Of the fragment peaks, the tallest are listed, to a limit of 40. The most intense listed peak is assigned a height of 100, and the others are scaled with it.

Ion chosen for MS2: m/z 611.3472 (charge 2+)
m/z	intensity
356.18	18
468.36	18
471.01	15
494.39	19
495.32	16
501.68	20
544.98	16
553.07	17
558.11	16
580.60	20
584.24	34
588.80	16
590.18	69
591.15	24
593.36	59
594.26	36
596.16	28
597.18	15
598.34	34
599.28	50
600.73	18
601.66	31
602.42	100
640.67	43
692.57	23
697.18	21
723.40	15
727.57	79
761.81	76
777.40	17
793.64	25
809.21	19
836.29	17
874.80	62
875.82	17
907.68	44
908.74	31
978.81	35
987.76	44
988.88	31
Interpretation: FSLFLDIAAPK (99%)
Mods: none
Theoretical neutral mass: 1220.6805 Da
Matched intensity: 37%
Backbone bonds with an ion: 6 of 10
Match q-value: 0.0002
Observed mass: 1220.680 Da
Stretches of unproven order: F1-S2, L5-D6, I7-A8, P10-K11
Annotation:
494.39  y9^2+
602.42  prec-H2O^2+
723.40  b6
727.57  y7
874.80  y8
875.82  y8 13C
907.68  b8
908.74  b8 13C
978.81  b9
987.76  y9
988.88  y9 13C

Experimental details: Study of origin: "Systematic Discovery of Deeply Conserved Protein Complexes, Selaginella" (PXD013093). The origin of the sample is Selaginella moellendorffii. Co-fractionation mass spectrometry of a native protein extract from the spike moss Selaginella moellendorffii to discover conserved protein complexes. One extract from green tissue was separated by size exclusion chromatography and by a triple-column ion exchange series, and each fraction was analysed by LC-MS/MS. Conditions of this sample: run type: fraction series; material: green tissue; extract: native protein extract, size exclusion chromatography; fraction: SEC fraction 04. The protease here was trypsin. Instrument = Orbitrap Fusion Lumos. MS2 resolution: low (0.5 m/z tolerance).